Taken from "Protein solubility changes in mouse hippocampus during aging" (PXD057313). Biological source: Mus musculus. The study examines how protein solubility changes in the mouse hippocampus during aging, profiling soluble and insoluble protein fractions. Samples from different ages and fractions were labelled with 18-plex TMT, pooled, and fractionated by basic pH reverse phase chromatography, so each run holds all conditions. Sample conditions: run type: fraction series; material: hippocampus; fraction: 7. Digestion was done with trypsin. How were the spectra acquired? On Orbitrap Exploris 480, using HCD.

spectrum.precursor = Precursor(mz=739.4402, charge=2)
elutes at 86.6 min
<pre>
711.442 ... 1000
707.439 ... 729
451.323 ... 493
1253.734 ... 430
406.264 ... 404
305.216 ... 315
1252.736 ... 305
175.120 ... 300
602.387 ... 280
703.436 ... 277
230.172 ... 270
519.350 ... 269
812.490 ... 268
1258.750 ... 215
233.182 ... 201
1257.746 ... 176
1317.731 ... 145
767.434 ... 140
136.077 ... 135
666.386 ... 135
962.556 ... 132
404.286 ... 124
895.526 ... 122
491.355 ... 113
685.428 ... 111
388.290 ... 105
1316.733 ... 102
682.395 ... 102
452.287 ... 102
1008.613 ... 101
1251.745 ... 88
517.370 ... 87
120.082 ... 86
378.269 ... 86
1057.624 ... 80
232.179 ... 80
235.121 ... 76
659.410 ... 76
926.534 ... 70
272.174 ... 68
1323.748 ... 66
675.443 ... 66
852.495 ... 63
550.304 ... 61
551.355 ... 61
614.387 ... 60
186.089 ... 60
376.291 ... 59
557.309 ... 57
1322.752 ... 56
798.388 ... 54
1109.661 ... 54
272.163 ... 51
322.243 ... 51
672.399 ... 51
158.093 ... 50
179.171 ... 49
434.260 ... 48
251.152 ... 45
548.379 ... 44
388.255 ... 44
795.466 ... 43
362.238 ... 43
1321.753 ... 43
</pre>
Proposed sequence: [+304.2071]-TLM[+15.9949]TPYK[+304.2071] (0.99)
Mass error: +10.2 ppm; Share of listed intensity explained: 51%; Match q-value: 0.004; Source protein: NMDA receptor synaptonuclear signaling and neuronal migration factor (Nsmf, Q99NF2); Residues: 482-488; Species: Mus musculus; Measured neutral mass: 1476.866 Da
Marked peaks:
711.442	y3
707.439	p-CH4SO^2
451.323	y1
406.264	b1
305.216	tag ion
602.387	b3-CH4SO
703.436	b4-CH4SO
519.350	b2
812.490	y4
767.434	b4
136.077	immonium Y
666.386	b3
895.526	y5-CH4SO
491.355	a2
1008.613	y6-CH4SO
378.269	a1
614.387	y2
795.466	y4-NH3